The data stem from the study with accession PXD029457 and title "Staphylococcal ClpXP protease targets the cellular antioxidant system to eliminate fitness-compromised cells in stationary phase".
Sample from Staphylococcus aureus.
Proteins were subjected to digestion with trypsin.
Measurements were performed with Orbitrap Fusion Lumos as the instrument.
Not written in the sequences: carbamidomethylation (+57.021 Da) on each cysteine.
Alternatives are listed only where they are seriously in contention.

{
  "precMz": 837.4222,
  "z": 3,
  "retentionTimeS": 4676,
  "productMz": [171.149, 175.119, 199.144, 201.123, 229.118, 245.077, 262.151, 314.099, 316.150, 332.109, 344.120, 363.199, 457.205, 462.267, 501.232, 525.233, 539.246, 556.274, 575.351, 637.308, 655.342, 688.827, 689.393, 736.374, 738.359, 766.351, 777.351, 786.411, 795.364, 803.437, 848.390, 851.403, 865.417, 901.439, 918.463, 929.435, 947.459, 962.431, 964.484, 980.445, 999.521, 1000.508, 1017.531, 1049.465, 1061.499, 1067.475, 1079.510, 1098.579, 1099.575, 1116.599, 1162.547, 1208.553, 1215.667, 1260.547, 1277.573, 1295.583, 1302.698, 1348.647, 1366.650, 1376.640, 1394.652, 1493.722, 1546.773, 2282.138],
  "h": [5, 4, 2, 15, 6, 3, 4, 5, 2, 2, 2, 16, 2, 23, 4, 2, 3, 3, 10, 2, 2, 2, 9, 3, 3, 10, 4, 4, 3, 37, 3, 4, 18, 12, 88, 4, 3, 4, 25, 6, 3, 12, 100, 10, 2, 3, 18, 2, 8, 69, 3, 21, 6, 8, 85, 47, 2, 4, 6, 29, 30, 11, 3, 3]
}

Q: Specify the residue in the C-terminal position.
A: It is arginine (R).

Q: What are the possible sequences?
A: DLSNAGAHVVDESVVVDNNIVTSR - very strong, 99%

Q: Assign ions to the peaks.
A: 175.119 (y1), 262.151 (y2), 363.199 (y3), 462.267 (y4), 575.351 (y5), 689.393 (y6), 803.437 (y7), 918.463 (y8), 1017.531 (y9), 1116.599 (y10), 1215.667 (y11), 1302.698 (y12), 1546.773 (y14), 2282.138 (y22), 229.118 (b2), 316.150 (b3), 501.232 (b5), 766.351 (b8), 865.417 (b9), 964.484 (b10), 1079.510 (b11), 1208.553 (b12), 1295.583 (b13), 1394.652 (b14), 1493.722 (b15), 786.411 (y7-NH3), 901.439 (y8-NH3), 999.521 (y9-H2O), 1000.508 (y9-NH3), 1098.579 (y10-H2O), 1099.575 (y10-NH3), 848.390 (b9-NH3), 947.459 (b10-NH3), 1061.499 (b11-H2O), 1277.573 (b13-H2O), 1376.640 (b14-H2O), 688.827 (b14-H2O^2), 738.359 (b15-H2O^2), 201.123 (a2), 1366.650 (a14), 171.149 (internal VV-CO), 199.144 (internal VV), 245.077 (internal DE), 314.099 (internal DES-H2O), 332.109 (internal DES), 344.120 (internal DNN), 457.205 (internal DNNI)

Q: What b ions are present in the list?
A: b2, b3, b5, b8, b9, b10, b11, b12, b13, b14 and b15.